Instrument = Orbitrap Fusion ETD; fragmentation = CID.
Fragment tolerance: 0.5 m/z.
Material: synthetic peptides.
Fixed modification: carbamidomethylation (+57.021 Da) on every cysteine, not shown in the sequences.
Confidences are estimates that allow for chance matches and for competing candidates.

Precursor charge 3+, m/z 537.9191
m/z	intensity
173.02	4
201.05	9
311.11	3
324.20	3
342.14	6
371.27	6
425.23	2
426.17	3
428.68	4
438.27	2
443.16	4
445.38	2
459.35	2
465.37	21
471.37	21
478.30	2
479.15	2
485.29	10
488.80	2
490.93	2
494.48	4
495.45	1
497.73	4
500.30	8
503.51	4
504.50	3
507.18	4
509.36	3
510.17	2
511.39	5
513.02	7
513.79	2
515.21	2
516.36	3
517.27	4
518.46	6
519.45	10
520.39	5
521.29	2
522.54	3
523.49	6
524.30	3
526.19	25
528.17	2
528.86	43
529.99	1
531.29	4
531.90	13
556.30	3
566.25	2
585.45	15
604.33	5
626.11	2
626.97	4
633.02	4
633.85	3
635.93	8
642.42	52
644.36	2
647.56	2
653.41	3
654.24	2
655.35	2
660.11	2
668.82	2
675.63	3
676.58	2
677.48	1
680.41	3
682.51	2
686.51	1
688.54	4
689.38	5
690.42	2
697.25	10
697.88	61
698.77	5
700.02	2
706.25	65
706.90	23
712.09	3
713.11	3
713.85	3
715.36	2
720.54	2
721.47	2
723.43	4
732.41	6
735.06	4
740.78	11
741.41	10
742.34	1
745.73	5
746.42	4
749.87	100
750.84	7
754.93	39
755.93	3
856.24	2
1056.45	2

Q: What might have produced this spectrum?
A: LSQNLSLDHFDEHG [0.99]

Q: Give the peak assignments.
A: b2 201.05 | y3 342.14 | b4 443.16 | y12-H2O+++ 465.37 | y12+++ 471.37 | y8++ 485.29 | y9++ 528.86 | parent-H2O+++ 531.90 | b5 556.30 | y10++ 585.45 | y5 604.33 | b11++ 635.93 | y11++ 642.42 | y12-H2O++ 697.25 | y12++ 706.25 | y13-H2O++ 740.78 | y6 741.41 | y6 iso1 742.34 | y13++ 749.87 | y7 856.24

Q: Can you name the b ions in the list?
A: b2, b4, b5 and b11.

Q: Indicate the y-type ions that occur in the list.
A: y3, y5, y6, y7, y8, y9, y10, y11, y12 and y13.

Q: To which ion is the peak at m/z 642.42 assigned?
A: For m/z 642.42, the assignment is y11++: the last 11 residues (NLSLDHFDEHG), charge 2+.